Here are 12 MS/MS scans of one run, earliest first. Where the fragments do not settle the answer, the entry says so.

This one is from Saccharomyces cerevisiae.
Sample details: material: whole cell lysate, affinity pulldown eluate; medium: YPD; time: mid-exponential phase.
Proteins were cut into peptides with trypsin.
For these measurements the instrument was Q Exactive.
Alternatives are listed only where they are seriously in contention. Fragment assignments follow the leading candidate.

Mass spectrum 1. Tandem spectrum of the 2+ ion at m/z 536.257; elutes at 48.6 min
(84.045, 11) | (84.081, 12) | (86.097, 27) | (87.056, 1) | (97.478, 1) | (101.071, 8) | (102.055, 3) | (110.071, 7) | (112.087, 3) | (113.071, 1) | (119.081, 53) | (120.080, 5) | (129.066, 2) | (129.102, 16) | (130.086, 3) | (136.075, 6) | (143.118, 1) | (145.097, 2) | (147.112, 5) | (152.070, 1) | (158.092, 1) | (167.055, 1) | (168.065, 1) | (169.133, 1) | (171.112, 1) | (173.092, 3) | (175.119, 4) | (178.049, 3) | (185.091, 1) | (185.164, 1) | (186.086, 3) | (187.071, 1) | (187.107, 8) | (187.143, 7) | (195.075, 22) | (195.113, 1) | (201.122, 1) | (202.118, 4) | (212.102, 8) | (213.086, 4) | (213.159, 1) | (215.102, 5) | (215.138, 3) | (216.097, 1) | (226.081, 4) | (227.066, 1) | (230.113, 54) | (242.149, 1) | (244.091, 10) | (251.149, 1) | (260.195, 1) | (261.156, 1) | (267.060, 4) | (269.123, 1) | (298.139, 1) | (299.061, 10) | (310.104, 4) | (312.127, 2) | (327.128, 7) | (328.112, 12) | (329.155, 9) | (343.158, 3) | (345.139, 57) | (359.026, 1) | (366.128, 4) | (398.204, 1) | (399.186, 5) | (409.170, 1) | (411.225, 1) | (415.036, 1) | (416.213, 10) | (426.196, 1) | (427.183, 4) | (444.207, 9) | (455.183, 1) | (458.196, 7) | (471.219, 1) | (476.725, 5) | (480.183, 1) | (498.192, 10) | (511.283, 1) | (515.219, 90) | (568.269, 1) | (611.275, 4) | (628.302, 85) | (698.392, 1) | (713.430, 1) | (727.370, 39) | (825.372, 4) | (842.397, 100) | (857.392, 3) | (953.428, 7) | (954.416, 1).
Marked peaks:
mz,ion
175.119,y1
329.155,y3
458.196,y4
515.219,y5
628.302,y6
727.370,y7
842.397,y8
230.113,b2
345.139,b3
444.207,b4
158.092,y1-NH3
312.127,y3-NH3
498.192,y5-NH3
611.275,y6-NH3
825.372,y8-NH3
953.428,y9-NH3
476.725,y9-H2O++
212.102,b2-H2O
213.086,b2-NH3
327.128,b3-H2O
328.112,b3-NH3
426.196,b4-H2O
427.183,b4-NH3
202.118,a2
416.213,a4
143.118,int LG-CO
171.112,int LG
185.164,int VL-CO
187.071,int GE
187.107,int DV-CO
213.159,int VL
215.102,int DV
216.097,int QD-CO
227.066,int EN(-nh3)
244.091,int QD
343.158,int QDV
84.045,Imm-E-H2O
86.097,Imm-L/I
101.071,Imm-Q
102.055,Imm-E
112.087,Imm-R-NH3
Top candidate: TQDVLGEN(-nh3)GR (prob. 70%); else none of these (prob. 30%)

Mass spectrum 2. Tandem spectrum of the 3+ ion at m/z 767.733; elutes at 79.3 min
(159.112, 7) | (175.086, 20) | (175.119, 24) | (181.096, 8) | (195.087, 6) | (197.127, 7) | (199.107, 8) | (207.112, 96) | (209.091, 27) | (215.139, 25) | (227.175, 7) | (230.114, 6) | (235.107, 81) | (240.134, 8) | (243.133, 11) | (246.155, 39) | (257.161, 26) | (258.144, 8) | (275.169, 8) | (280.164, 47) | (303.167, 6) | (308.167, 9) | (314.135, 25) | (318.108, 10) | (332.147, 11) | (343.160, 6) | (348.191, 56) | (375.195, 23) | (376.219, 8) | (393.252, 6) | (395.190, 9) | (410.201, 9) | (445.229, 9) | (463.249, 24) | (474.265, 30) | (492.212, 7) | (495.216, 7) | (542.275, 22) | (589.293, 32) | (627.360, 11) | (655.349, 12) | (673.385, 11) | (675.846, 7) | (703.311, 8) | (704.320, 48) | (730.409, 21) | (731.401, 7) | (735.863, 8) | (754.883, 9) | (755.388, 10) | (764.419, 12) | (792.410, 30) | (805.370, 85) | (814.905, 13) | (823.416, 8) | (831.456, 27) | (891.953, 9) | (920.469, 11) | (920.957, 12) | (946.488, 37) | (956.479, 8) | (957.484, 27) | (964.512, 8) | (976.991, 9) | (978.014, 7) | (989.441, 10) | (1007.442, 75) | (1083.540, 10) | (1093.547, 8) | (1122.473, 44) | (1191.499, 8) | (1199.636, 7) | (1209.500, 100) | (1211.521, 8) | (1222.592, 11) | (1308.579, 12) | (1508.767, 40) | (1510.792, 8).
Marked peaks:
mz,ion
275.169,y2
376.219,y3
463.249,y4
673.385,y6
730.409,y7
831.456,y8
946.488,y9
1083.540,y10
542.275,y10++
1508.767,y14
754.883,y14++
823.416,y15++
891.953,y16++
920.469,y17++
976.991,y18++
235.107,b2
348.191,b3
655.349,b6
792.410,b7
257.161,y2-H2O
258.144,y2-NH3
814.905,y15-NH3++
1199.636,b11-H2O
207.112,a2
627.360,a6
764.419,a7
332.147,int GHH
445.229,int IGHH
755.388,y14++ 13C
Top candidate: SFIIGHHPLNTHDTGPLSTQK at M+1 (prob. 99%)
Formula: C102H158N30O31
Stretches of unproven order: S1-F2, P8-T11, P16-L17, Q20-K21

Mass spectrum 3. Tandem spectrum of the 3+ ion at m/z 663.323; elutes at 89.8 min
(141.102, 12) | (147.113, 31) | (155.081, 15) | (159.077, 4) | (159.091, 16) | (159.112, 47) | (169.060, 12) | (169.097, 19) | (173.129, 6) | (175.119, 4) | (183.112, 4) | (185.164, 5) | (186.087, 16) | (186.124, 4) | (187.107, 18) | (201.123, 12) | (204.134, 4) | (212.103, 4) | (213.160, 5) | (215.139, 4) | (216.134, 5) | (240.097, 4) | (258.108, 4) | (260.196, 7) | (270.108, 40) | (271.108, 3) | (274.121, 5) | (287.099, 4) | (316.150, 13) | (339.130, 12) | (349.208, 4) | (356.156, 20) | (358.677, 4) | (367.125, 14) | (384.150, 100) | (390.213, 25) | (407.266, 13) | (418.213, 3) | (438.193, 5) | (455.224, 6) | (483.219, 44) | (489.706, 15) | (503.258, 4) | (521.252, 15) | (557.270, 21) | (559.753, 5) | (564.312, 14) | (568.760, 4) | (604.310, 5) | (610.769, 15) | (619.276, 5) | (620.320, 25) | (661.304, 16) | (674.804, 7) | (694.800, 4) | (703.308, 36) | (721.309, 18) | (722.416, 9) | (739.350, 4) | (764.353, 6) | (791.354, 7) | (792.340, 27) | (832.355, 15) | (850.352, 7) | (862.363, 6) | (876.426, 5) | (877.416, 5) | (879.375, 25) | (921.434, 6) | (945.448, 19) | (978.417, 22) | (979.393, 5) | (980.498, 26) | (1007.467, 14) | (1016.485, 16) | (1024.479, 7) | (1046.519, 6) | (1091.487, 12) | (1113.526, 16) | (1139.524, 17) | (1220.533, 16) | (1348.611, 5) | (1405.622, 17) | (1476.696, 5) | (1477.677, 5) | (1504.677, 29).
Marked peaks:
mz,ion
147.113,y1
260.196,y2
407.266,y3
204.134,y3++
722.416,y6
980.498,y8
418.213,b3
661.304,b5
792.340,b6
879.375,b7
1007.467,b8
568.760,b9++
862.363,b7-NH3
559.753,b9-H2O++
1348.611,b11-H2O
674.804,b11-H2O++
764.353,a6
Top candidate: NFRENMSKEETVDFIK at M+1 (prob. 99%)
Formula: C86H135N23O29S
Stretches of unproven order: N1-R3, E4-N5, T11-D13

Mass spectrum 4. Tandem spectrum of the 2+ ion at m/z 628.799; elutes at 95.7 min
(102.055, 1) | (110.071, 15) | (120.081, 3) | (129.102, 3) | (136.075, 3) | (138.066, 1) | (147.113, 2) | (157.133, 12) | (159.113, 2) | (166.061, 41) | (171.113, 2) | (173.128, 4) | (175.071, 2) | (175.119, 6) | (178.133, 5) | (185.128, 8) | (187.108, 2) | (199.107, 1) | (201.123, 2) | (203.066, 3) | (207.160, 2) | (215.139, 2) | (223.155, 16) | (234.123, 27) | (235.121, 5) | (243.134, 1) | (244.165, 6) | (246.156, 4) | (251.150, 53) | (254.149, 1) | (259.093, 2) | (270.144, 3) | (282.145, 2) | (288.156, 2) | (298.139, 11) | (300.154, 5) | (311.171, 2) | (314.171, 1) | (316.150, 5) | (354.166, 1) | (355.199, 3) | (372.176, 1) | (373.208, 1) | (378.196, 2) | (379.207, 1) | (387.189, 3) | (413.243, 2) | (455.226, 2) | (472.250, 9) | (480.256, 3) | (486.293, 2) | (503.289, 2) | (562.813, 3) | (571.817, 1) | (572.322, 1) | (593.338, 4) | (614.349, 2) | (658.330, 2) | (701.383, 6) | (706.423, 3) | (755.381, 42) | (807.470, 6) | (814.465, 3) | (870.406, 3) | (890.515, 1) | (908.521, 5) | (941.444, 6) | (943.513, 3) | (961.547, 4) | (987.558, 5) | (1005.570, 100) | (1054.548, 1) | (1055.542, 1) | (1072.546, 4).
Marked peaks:
mz,ion
175.119,y1
246.156,y2
472.250,y4
658.330,y5
755.381,y6
378.196,y6++
870.406,y7
941.444,y8
203.066,b2
316.150,b3
387.189,b4
455.226,y4-NH3
298.139,b3-H2O
175.071,a2
288.156,a3
300.154,int IAD
102.055,Imm-E
Top candidate: DSIADPWPEAR (prob. 99%)
Formula: C55H81N15O19
Stretches of unproven order: D1-S2, P8-E9

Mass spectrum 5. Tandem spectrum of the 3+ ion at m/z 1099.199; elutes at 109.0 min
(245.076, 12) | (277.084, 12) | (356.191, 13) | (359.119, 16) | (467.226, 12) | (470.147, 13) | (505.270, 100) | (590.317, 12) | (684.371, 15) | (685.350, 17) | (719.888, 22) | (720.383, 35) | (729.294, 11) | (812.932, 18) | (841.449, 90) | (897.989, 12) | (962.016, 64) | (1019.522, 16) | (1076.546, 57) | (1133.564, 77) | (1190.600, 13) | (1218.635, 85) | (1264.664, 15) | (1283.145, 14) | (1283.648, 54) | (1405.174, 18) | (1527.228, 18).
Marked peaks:
mz,ion
685.350,y7
841.449,y8
505.270,y10++
590.317,y12++
684.371,y14++
719.888,y15++
812.932,y17++
897.989,y19++
962.016,y20++
1019.522,y21++
1076.546,y22++
1133.564,y23++
1218.635,y25++
1283.145,y26++
1405.174,y28++
356.191,b5
729.294,b8
467.226,b6-H2O
245.076,int ED
359.119,int GGED
1283.648,y26++ 13C
Top candidate: GLAGGEDEEGLNNDQIGSVATSGIPARPAGGMPR at M+2 (prob. 90%)
Formula: C135H221N43O51S
Stretches of unproven order: G1-G5, D7-E8, G10-L11, I16-G17, S18-V19, T21-S22, G23-I24, P25-A26, P28-R34

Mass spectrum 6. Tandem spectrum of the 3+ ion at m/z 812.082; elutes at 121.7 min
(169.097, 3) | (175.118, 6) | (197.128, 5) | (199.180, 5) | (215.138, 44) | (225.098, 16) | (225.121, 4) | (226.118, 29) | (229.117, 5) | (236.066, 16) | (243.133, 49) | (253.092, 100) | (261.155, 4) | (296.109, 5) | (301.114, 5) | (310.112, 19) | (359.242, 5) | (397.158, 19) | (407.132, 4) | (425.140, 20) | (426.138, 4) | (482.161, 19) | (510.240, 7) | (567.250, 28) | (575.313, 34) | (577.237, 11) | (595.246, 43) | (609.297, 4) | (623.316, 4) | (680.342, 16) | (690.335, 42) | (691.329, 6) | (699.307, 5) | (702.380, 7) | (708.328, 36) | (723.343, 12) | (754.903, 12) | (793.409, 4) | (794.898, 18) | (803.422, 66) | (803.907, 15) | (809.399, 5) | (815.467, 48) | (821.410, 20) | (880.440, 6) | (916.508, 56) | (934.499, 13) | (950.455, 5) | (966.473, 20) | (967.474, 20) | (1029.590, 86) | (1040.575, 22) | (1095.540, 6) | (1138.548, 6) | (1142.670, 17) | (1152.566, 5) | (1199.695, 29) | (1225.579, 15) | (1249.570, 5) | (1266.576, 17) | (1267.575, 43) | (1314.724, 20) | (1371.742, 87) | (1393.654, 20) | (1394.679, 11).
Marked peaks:
mz,ion
261.155,y2
609.297,y5
723.343,y6
1138.548,y10
1225.579,y11
702.380,b6
815.467,b7
1040.575,b9
1095.540,y20-H2O++
Top candidate: KPSLEFLPQPASSTNLNFNSNK at M+1 (prob. 90%)
Formula: C108H169N29O35
Stretches of unproven order: K1-F6, P8-Q9, P10-A11, S13-L16, F18-S20, N21-K22

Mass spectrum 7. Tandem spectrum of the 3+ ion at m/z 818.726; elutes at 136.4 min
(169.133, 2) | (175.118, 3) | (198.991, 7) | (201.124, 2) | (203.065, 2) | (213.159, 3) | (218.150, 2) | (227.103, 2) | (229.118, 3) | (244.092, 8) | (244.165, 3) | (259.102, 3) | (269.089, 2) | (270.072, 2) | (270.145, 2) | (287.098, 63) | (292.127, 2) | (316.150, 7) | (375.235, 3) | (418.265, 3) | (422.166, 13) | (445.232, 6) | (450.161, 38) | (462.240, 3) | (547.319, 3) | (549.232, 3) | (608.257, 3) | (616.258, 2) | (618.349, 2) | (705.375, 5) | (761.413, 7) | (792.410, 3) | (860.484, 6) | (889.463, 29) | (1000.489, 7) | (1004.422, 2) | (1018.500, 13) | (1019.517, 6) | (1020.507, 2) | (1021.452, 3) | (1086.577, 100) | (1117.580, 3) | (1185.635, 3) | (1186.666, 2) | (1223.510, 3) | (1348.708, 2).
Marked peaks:
mz,ion
218.150,y2
418.265,y4
547.319,y5
618.349,y6
705.375,y7
792.410,y8
889.463,y9
445.232,y9++
1018.500,y10
1117.580,y11
203.065,b2
316.150,b3
608.257,b5
1021.452,b9
1223.510,b11
201.124,y2-NH3
1000.489,y10-H2O
1004.422,b9-NH3
Top candidate: SDLYEADNLSDLVEPSSAESLAK at M+1 (prob. 99%)
Formula: C104H165N25O43
Stretches of unproven order: S1-D2, Y4-E5, A6-L9, S10-D11, S20-L21, A22-K23

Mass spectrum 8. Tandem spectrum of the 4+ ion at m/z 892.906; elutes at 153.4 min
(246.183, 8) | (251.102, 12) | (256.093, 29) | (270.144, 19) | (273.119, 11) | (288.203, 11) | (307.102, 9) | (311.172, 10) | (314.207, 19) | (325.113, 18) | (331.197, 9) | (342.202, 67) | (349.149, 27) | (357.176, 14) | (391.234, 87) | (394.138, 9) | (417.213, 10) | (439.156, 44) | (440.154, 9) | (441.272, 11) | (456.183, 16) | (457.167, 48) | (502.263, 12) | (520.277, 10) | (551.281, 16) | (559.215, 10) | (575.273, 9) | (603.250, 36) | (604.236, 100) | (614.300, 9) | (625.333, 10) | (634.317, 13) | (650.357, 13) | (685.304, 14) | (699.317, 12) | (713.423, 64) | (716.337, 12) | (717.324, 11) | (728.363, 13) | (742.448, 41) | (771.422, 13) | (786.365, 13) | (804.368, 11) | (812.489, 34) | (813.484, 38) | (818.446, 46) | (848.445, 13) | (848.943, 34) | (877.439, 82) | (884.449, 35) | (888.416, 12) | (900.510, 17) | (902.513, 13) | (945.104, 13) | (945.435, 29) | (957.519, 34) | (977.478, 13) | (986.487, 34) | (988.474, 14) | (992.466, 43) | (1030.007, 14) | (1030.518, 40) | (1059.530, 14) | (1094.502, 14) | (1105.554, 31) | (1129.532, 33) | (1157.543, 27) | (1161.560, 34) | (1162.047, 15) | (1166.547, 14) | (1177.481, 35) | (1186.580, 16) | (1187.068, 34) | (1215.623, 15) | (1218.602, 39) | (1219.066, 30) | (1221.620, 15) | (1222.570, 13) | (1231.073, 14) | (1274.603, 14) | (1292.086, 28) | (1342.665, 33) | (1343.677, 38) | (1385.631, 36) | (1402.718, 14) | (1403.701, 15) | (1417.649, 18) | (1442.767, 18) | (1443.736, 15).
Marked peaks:
mz,ion
391.234,y3
520.277,y4
634.317,y5
877.439,y8
992.466,y9
1105.554,y10
1402.718,y13
848.445,y15++
986.487,y17++
1030.007,y18++
1292.086,y22++
945.104,y24+++
273.119,b3
502.263,y4-H2O
977.478,y17-H2O++
256.093,b3-NH3
456.183,b5-H2O
457.167,b5-NH3
603.250,b6-H2O
604.236,b6-NH3
716.337,b7-H2O
717.324,b7-NH3
314.207,int SIL
342.202,int ILD
349.149,int SNF
848.943,y15++ 13C
945.435,y24+++ 13C
Top candidate: QGSSNFISYFDDM(ox)SFEHRPSILDGSVNEPFK at M+2 (prob. 90%)
Formula: C158H228N40O53S
Stretches of unproven order: Q1-S3, S4-I7, S8-Y9, F10-M13, F15-E16, H17-R18, P19-I21, G24-V26, P29-K31

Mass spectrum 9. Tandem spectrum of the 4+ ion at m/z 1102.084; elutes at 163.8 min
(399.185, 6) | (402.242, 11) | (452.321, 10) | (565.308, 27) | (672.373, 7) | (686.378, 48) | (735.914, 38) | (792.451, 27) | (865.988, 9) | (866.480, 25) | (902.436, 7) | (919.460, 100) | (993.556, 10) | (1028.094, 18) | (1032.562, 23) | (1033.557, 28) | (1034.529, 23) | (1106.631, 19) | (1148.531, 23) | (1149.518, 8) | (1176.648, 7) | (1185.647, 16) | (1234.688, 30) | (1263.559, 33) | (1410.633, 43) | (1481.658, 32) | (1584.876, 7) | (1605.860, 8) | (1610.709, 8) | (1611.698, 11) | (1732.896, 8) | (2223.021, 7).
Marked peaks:
mz,ion
402.242,y3
565.308,y4
919.460,y7
1148.531,y9
1263.559,y10
1410.633,y11
1481.658,y12
1610.709,y13
2223.021,y19
1034.529,y35++++
993.556,b9
1106.631,b10
1234.688,b11
686.378,b12++
735.914,b13++
792.451,b14++
865.988,b15++
902.436,y7-NH3
399.185,int PTAE
452.321,int PLLK
Top candidate: LVGPHYNVILQHVIFPLLKPTAETLEAFDNDPQEYINR at M+1 (prob. 90%)
Formula: C204H311N51O58
Stretches of unproven order: L1-G3, P4-I9, P16-K19, P20-L25, N30-D31, P32-E34, I36-R38

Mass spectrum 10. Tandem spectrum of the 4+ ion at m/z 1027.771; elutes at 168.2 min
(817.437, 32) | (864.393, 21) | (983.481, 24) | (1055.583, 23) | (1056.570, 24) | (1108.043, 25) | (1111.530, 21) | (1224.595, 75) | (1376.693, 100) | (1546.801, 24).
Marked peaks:
mz,ion
864.393,y8
1376.693,y13
983.481,y19++
1224.595,y23++
817.437,b7
1546.801,b14
Top candidate: LKGEEFITSVSQNLISFFTSSQSSLPSSLKDSTGDITR at M+1 (prob. 45%); else LKGEEFITSVSQN(deam)LISFFTSSQSSLPSSLKDSTGDITR (prob. 10%); else none of these (prob. 45%)
The extra dalton could be deamidation or an isotope peak.

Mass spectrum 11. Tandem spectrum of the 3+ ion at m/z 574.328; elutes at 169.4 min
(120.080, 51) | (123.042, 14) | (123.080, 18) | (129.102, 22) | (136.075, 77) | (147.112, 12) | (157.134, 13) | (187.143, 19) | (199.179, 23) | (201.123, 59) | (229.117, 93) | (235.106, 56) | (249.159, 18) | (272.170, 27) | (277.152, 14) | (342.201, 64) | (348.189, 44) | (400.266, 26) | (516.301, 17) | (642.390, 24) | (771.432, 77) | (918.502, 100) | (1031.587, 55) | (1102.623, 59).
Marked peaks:
mz,ion
272.170,y2
400.266,y3
642.390,y5
771.432,y6
918.502,y7
1031.587,y8
516.301,y8++
1102.623,y9
229.117,b2
342.201,b3
201.123,a2
235.106,int YA
249.159,int LY-CO
277.152,int LY
348.189,int LYA
120.080,Imm-F
136.075,Imm-Y
Top candidate: IDLLYALFEELKPR at M+1 (prob. 99%)
Formula: C82H130N18O22
Stretches of unproven order: I1-D2, L4-Y5, E10-L11, P13-R14

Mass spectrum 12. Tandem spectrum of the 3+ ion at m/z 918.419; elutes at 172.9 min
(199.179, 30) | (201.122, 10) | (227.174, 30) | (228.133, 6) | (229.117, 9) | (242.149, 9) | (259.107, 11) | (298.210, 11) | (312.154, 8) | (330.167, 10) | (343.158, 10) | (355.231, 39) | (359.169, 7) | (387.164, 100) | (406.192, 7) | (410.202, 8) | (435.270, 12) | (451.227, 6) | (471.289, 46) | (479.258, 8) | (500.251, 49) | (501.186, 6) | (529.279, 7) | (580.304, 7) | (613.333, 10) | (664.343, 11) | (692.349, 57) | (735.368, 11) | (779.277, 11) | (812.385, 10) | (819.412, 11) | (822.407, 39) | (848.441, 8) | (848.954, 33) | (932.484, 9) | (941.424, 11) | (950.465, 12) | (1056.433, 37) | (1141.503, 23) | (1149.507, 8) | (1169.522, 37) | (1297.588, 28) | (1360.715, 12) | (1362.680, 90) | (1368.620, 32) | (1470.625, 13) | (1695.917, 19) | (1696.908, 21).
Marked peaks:
mz,ion
435.270,y3
812.385,y6
941.424,y7
1056.433,y8
1169.522,y9
529.279,b5
692.349,b6
1470.625,b13
Top candidate: FRGPAYPSNSDYDIIDEC(mmts)LDLFR at M+1 (prob. 90%)
Formula: C122H178N30O39S2
Stretches of unproven order: F1-A5, P7-D13, C18-D20, L21-R23